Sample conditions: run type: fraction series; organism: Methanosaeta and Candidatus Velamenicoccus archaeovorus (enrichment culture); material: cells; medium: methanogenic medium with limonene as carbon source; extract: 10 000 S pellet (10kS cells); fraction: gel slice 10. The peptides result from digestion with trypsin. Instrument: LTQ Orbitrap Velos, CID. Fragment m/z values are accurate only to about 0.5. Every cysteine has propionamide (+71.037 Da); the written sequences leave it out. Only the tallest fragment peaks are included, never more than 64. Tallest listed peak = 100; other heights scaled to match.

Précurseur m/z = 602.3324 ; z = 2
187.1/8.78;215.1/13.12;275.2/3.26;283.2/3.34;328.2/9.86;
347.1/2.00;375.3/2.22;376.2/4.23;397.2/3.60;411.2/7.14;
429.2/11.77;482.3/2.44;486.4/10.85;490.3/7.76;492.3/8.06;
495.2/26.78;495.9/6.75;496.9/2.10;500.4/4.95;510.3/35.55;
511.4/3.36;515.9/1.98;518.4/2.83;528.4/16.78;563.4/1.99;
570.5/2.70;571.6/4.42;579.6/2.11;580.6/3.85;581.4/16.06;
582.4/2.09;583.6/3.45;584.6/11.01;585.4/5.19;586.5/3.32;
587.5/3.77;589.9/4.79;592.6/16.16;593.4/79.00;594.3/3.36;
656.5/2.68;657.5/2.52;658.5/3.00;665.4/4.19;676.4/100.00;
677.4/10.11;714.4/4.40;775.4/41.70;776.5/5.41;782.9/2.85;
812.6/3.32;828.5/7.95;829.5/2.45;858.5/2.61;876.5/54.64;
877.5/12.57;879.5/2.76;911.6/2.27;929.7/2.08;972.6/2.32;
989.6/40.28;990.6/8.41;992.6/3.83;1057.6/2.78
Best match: TLLTVADNTGAK
Match probability: 99%
PTMs: none
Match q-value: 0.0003
Peaks accounted for:
187.1,a2
215.1,b2
275.2,y3
328.2,b3
376.2,y4
411.2,b4-H2O
429.2,b4
486.4,y10-H2O^2
490.3,y5
495.2,y10^2
500.4,a5
510.3,b5-H2O
528.4,b5
581.4,b6-H2O
582.4,b6-H2O M+1
593.4,precursor-H2O^2
676.4,y7
677.4,y7 M+1
714.4,b7
775.4,y8
776.5,y8 M+1
828.5,b8
829.5,b8 M+1
858.5,y9-H2O
876.5,y9
877.5,y9 M+1
911.6,b9-H2O
929.7,b9
972.6,y10-NH3
989.6,y10
990.6,y10 M+1
1057.6,b11